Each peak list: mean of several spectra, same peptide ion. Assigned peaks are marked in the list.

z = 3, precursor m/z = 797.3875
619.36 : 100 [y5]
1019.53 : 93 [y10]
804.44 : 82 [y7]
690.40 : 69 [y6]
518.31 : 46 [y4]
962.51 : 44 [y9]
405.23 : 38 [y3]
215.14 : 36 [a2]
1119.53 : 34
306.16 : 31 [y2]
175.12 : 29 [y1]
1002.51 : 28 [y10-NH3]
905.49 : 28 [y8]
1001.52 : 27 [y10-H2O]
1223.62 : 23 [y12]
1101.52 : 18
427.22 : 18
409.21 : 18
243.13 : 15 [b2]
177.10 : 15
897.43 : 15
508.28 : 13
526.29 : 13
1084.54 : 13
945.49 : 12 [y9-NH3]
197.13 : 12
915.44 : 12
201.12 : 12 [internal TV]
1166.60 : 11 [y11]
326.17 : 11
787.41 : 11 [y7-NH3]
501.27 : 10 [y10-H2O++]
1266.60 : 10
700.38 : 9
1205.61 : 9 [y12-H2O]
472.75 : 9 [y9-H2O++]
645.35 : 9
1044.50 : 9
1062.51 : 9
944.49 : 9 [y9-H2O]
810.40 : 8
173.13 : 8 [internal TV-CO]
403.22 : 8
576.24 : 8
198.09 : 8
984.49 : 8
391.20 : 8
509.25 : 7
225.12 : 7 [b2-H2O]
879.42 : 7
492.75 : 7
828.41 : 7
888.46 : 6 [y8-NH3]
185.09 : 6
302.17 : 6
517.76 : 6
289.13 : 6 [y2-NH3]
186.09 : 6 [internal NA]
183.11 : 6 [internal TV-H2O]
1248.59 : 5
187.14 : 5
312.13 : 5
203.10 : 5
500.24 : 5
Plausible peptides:
1. ELT[Carbamidomethyl]TVMSNSFGFGGTNATLVMR | 99%
Chemical formula: C102H164N28O34S2
Calculated monoisotopic mass: 2389.1406 Da
Bonds covered: 13 of 21
Order not shown by the fragments: E1-L2, T3-F10

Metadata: The sample derives from Escherichia coli. Precursor fragmentation: HCD.